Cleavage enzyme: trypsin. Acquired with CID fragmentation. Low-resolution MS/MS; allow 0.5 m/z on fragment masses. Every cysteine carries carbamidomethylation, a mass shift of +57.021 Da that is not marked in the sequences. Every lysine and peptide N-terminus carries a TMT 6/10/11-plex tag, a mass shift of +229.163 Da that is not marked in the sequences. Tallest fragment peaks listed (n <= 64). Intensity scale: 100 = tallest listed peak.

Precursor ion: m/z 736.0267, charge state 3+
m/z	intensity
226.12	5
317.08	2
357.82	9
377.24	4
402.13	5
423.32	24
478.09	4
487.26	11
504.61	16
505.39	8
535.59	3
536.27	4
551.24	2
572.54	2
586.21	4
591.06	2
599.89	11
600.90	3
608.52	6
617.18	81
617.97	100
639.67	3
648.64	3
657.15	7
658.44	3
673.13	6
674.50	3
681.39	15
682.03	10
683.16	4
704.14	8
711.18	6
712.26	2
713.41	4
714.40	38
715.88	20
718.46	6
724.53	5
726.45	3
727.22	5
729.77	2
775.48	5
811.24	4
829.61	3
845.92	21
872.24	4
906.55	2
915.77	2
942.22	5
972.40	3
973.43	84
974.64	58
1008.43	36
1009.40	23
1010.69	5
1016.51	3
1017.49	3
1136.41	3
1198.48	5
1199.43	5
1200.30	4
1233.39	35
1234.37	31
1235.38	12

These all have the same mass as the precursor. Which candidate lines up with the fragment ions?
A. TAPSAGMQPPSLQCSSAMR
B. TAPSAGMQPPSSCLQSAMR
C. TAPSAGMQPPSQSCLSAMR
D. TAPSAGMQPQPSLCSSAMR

The answer is D. b and y ions with a match: 15 for A, 13 for B, 13 for C and 18 for D.

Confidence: 99%
Ions assigned:
377.24  y3
551.24  y5
711.18  y6
1008.43  y9
504.61  y9²⁺
1136.41  y10
1233.39  y11
617.18  y11²⁺
681.39  y12²⁺
775.48  y14²⁺
402.13  b2
586.21  b4
714.40  b6
357.82  b6²⁺
423.32  b7²⁺
973.43  b8
487.26  b8²⁺
1198.48  b10
599.89  b10²⁺
1016.51  b18²⁺
712.26  y6 M+1
1009.40  y9 M+1
1199.43  b10 M+1
1234.37  y11 M+1